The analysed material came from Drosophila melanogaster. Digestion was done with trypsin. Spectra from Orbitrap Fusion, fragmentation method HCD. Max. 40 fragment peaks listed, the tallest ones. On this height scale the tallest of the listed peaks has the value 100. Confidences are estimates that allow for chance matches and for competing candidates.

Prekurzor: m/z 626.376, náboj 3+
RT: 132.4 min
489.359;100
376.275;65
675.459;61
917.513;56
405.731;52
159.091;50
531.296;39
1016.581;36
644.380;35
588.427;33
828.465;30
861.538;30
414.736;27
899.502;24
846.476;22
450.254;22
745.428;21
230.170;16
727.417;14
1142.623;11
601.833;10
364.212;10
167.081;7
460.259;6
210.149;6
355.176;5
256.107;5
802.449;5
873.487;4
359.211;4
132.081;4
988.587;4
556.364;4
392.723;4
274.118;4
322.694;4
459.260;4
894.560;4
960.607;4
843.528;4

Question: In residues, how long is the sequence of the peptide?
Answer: Its length is 13 residues.

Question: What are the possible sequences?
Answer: [TMT6plex]-ETALTTAVWSVLK[TMT6plex] - very strong, 99%

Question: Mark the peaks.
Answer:
- y1, 376.28
- y2, 489.36
- y3, 588.43
- y4, 675.46
- y5, 861.54
- y6, 960.61
- b1, 359.21
- b2, 460.26
- b3, 531.30
- b4, 644.38
- b5, 745.43
- b6, 846.48
- b7, 917.51
- b8, 1016.58
- y5-H2O, 843.53
- b5-H2O, 727.42
- b6-H2O, 828.47
- b7-H2O, 899.50
- a8, 988.59
- WS-H2O internal, 256.11
- WS internal, 274.12
- W immonium, 159.09
- whole tag, 230.17